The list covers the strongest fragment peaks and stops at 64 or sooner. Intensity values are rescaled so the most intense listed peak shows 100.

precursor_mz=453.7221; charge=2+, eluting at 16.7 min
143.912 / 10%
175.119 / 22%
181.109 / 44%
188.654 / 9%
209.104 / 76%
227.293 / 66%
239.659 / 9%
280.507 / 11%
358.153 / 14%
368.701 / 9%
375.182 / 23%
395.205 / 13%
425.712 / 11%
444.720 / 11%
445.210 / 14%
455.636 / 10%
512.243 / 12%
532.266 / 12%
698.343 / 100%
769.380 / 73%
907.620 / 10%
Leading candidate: HASVHPCR
How sure: 0.99
PTMs: none | Share of listed intensity explained: 74% | Backbone bonds with an ion: 5 of 7 | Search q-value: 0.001 | Precursor neutral mass: 905.430 Da | Order taken from the database: S3-V4, P6-C7
Peak labels: 175.12 [y1+], 181.11 [a2+], 209.10 [b2+], 358.15 [y3-NH3+], 375.18 [y3+], 395.21 [b4+], 444.72 [parent-H2O++], 445.21 [parent-NH3++], 512.24 [y4+], 532.27 [b5+], 698.34 [y6+], 769.38 [y7+]

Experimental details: Biological source: Arabidopsis thaliana. Sample details: strain: Col-0; material: seedlings, 7-day-old; extract: streptavidin pull-down of biotinylated proteins, on-bead trypsin digest. Peptides were generated by digestion with trypsin. Peptides were fragmented with HCD and the spectra were recorded on Orbitrap Exploris 480.